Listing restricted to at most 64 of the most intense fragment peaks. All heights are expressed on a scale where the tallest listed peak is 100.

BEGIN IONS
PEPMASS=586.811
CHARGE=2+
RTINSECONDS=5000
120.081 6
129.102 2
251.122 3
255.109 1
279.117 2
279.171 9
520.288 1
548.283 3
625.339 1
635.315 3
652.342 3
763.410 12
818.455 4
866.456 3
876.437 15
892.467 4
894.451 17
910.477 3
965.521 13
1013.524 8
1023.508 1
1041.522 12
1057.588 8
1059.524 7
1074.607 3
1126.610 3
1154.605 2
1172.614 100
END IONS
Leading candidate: DRYISKMFL
Reliability: 99%
PTMs: none
Formula: C54H85N13O14S
Cleavages seen: 6 of 8
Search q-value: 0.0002
Protein match: Small nuclear ribonucleoprotein Sm D2 (SNRPD2, P62316)
Species: Homo sapiens
Stretches of unproven order: R2-I4
What each peak is: y2 +FL = 279.171; y5 +SKM = 625.339; y8 +RYI = 1057.588; b4 = 548.283; b5 +S = 635.315; b6 +K = 763.410; b7 +M = 894.451; b8 +F = 1041.522; y8-18^2 = 520.288; b2-17 = 255.109; b7-18 = 876.437; b8-18 = 1023.508; a7 = 866.456; a8 = 1013.524; precursor = 1172.614; Imm-F = 120.081

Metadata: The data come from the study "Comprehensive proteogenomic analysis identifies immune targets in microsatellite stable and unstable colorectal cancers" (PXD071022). The sample was sourced from Homo sapiens. Sample details: material: primary tumor tissue (colon); clinical group: colorectal adenocarcinoma; extract: HLA class I peptides (W6/32 immunoprecipitation). Enzyme: none (no digestion step). MS/MS acquired on Orbitrap Ascend.